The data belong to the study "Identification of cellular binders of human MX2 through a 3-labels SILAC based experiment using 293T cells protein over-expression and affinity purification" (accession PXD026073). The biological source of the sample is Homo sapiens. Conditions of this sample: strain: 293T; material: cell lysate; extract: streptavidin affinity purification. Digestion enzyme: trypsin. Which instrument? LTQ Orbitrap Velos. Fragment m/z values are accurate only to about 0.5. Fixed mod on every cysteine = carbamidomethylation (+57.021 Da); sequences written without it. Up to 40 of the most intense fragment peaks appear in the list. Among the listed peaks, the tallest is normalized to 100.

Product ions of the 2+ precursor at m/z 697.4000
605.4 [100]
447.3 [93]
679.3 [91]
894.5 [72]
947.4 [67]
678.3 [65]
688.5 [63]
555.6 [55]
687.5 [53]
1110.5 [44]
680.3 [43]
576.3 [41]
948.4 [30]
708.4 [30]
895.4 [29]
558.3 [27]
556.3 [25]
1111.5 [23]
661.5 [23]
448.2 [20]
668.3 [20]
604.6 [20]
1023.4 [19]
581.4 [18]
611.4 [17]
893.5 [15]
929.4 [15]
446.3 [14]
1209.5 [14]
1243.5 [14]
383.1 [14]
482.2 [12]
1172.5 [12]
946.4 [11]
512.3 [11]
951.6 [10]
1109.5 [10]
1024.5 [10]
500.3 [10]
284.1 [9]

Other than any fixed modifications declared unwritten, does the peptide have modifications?
Yes. Modification entry: a SILAC label on K7 and a SILAC label on K12.

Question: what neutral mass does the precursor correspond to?
1392.785 Da, calculated as (m/z − 1.00728) × 2.

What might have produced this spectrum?
ALVSEWK[Label:2H(4)]EPQAK[Label:2H(4)] (very high, 99%)

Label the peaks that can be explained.
605.4 [y10++], 447.3 [y4+], 894.5 [y7+], 947.4 [b8+], 688.5 [prec-H2O++], 555.6 [y9++], 1110.5 [y9+], 576.3 [y5+], 948.4 [b8+ 13C], 708.4 [y6+], 895.4 [y7+ 13C], 558.3 [y5-H2O+], 1111.5 [y9+ 13C], 448.2 [y4+ 13C], 668.3 [b6-H2O+], 1023.4 [y8+], 929.4 [b8-H2O+], 1209.5 [y10+], 1243.5 [b11+], 482.2 [b5-H2O+], 1172.5 [b10+], 512.3 [y8++], 1024.5 [y8+ 13C], 500.3 [b5+], 284.1 [b3+]

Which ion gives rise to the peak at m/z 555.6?
The identity of the m/z 555.6 peak is y9++: the last 9 residues (SEWKEPQAK), charge 2+.

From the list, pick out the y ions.
y4, y5, y6, y7, y8, y9 and y10.

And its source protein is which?
DNA damage-binding protein 1 (DDB1, Q16531), residues 485 to 496.